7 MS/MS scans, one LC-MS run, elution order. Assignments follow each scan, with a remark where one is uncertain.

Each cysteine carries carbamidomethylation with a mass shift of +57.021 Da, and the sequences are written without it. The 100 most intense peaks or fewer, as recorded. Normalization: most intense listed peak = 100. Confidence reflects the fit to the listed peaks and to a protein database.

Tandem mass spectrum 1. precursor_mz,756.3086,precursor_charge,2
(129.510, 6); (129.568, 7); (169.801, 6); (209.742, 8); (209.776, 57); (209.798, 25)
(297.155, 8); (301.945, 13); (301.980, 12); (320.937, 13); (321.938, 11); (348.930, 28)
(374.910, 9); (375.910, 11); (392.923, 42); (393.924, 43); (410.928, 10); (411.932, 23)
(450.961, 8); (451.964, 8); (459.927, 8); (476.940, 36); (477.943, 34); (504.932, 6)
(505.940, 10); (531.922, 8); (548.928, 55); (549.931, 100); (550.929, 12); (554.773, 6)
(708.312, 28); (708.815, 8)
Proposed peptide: TMYCFTERETSS
Chance of being right: 60%
Fragment ions:
y6	708.312

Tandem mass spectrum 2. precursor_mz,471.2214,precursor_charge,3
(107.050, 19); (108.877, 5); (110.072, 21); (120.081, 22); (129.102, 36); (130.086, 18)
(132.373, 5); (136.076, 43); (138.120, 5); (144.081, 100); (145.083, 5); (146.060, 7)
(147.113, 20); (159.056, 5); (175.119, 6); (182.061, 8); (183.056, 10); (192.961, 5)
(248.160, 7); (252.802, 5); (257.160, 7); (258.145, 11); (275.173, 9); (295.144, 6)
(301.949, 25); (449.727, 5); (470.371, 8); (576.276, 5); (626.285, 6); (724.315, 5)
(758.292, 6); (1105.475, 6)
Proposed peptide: not identified

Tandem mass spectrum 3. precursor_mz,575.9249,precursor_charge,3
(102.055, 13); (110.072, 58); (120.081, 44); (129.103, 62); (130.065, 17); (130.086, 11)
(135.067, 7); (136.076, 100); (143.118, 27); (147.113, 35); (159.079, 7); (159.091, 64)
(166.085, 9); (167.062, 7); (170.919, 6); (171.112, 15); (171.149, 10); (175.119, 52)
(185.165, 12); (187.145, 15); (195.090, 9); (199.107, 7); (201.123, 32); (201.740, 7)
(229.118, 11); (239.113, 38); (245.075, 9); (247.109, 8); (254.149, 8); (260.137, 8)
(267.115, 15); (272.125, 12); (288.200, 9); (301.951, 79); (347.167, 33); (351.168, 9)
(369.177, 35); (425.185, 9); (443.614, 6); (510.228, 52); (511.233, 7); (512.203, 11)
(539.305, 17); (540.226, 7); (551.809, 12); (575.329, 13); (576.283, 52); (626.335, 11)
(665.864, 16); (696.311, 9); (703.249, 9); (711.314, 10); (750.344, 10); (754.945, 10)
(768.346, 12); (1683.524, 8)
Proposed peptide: unknown

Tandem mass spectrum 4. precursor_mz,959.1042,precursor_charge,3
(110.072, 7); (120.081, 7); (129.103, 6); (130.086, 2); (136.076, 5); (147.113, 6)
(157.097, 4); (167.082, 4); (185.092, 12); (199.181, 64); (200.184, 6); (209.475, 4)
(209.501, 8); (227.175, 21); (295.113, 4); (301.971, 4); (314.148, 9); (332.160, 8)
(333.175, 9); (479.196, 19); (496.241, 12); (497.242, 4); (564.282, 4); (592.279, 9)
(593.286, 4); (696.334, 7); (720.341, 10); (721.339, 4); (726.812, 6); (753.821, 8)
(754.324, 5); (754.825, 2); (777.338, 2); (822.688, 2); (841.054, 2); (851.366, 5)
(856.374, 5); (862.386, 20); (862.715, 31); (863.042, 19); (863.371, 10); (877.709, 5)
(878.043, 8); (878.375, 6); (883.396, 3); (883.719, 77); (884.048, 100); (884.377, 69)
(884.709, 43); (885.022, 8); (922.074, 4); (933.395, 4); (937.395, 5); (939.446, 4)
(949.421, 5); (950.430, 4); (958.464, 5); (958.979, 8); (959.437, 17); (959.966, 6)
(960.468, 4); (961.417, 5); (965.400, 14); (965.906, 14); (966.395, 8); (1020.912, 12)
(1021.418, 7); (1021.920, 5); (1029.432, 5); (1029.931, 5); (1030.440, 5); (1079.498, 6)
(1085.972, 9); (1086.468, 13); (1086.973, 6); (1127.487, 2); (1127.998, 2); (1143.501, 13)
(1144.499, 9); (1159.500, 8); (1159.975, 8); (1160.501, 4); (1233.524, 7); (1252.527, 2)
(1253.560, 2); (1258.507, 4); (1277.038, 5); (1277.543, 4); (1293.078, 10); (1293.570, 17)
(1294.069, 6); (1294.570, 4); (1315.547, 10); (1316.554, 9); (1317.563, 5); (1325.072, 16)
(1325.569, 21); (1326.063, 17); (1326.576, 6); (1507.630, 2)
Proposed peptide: none found

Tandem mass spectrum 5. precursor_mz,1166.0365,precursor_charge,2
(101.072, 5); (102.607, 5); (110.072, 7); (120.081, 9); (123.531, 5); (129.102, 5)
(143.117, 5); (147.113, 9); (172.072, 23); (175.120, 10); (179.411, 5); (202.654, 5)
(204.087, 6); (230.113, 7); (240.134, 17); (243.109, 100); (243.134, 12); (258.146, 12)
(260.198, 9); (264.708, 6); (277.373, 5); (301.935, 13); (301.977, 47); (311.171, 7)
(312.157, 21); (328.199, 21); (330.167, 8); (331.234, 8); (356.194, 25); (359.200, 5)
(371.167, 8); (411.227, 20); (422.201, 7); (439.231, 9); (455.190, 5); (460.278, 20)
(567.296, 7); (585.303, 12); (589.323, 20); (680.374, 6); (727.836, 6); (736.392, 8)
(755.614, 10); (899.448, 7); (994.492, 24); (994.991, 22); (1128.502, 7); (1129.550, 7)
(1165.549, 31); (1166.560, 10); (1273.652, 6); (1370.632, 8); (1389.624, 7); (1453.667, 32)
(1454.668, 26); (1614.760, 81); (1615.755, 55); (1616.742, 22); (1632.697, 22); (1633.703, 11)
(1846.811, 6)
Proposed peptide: unassigned
Seems to contain ions of: GNAIQTIDM(+15.99)NQDNYFEEALK, charge 2, m/z 1165.54; its peaks: y1 147.113, b2 172.072, b3 243.109, y2 260.198, y3 331.234, b4 356.194, y4 460.278, b6 585.303, y5 589.323, y6 736.392, y7 899.448, y15 1846.811

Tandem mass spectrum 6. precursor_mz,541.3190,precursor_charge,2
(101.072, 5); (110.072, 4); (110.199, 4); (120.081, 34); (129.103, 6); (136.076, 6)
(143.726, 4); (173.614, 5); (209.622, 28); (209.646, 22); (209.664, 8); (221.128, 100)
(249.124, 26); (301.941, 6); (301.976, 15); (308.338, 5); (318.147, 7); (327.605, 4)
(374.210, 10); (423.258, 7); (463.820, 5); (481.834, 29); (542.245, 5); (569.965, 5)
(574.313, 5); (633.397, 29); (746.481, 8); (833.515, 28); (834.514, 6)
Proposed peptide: no confident match

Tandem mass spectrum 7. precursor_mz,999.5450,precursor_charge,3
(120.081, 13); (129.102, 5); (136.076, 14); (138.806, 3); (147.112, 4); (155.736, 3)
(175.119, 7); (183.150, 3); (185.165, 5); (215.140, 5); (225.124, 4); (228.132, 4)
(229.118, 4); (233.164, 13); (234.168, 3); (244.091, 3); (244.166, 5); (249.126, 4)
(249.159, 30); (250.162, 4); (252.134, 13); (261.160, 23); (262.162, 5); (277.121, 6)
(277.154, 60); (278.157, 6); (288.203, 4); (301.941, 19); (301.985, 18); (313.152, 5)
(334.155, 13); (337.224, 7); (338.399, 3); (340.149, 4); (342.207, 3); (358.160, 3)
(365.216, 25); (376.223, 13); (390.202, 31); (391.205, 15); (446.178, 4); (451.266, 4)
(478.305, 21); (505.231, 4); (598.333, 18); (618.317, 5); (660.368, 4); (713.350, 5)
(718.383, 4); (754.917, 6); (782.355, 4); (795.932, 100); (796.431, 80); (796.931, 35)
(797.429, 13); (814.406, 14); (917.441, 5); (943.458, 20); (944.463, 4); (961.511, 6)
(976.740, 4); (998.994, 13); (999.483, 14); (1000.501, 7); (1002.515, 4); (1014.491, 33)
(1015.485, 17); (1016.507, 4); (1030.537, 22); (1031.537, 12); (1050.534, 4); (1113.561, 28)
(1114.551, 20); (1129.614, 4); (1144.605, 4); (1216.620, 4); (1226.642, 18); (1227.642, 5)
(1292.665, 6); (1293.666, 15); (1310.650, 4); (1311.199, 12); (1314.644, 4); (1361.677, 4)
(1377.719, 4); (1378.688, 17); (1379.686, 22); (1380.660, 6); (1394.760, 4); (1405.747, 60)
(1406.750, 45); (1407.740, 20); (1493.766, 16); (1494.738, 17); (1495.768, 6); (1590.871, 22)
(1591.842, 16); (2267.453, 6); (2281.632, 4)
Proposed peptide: unidentified

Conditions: In terms of species, the sample is from Arabidopsis thaliana. Atlas of the proteome and phosphoproteome of 30 tissues of Arabidopsis thaliana Col-0, with protein complex profiling by size-exclusion chromatography in leaf, flower and root, and a seed protein chase experiment with cycloheximide or MG132 over 8 to 24 h. Each sample was deeply fractionated offline, so runs are fractions of samples. Experimental condition: strain: Columbia-0; genotype: wild type. Digestion protease: trypsin. Instrument: Q Exactive HF, HCD.